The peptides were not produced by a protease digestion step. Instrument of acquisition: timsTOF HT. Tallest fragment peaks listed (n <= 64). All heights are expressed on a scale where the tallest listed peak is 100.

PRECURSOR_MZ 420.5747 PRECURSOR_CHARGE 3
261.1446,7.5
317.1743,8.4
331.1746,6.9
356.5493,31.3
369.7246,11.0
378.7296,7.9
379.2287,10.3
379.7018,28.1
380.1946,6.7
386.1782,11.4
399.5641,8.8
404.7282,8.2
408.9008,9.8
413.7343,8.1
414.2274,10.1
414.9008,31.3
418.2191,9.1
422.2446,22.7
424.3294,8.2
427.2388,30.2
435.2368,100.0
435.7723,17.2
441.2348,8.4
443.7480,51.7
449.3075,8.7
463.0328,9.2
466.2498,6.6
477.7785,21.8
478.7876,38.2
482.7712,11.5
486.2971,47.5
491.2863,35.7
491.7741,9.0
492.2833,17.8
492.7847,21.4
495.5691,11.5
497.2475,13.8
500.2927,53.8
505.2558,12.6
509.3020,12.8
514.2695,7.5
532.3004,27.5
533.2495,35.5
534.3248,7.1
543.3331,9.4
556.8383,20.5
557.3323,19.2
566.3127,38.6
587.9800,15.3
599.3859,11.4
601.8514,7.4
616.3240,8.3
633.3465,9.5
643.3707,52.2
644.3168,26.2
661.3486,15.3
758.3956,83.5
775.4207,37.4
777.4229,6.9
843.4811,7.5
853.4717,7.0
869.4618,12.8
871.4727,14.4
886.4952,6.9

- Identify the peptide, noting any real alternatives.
  KDNRFPKILE [very high, 99%]

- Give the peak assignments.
  435.2368	b(7)-NH3++
758.3956	b(6)
500.2927	b(8)++
443.7480	b(7)++
566.3127	y(9)++
491.2863	b(8)-H2O++
533.2495	int DNRF
414.9008	prec-NH3+++
379.7018	b(6)++
644.3168	b(5)-NH3
556.8383	b(9)++
661.3486	b(5)
497.2475	b(4)-NH3
869.4618	b(7)-NH3
386.1782	int DNR
599.3859	y(5)
633.3465	a(5)
418.2191	int NRF
491.7741	b(8)-NH3++
261.1446	y(2)
514.2695	b(4)
886.4952	b(7)
331.1746	b(5)++

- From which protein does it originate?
  Creatine kinase U-type, mitochondrial (Ckmt1, P30275), residues 338 to 347.

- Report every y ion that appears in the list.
  y2, y5 and y9.

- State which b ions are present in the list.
  b4, b5, b6, b7, b8 and b9.

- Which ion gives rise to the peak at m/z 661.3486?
  The signal at m/z 661.3486 is annotated b(5): the first 5 residues (KDNRF), charge 1+.